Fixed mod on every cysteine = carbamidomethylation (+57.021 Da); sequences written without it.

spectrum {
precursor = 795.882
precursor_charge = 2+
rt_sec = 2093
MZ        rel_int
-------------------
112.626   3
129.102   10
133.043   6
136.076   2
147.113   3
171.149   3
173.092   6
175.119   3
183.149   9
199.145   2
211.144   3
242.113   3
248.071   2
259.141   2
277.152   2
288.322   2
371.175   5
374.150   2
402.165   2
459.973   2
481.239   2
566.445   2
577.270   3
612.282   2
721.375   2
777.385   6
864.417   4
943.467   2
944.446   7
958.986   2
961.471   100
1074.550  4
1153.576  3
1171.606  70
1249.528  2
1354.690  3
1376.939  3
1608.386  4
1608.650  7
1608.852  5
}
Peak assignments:
175.119	y1 +R
577.270	y5
777.385	y7 +SL
864.417	y8 +S
961.471	y9 +P
481.239	y9 2+
1074.550	y10 +L
1171.606	y11 +P
173.092	b2 +AT
943.467	y9-H2O
944.446	y9-NH3
242.113	b3-H2O
612.282	b6-H2O
183.149	int. PL-CO
211.144	int. PL
248.071	int. SC
371.175	int. CPL
133.043	Imm-C(cam)
Peptide: ATSCPLPSSLSNNSR, probability 99%
Mods: only the fixed ones; Formula: C63H107N21O25S; Matched intensity: 78%; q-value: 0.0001; Order not fixed by the main ion series: A1-T2, S3-C4, S9-L10, S11-S14

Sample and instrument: Sampled organism(s): Schistosoma mansoni. Sample details: material: esophageal fragment; time: adult, 45 days after mouse infection. Proteins were subjected to digestion with trypsin.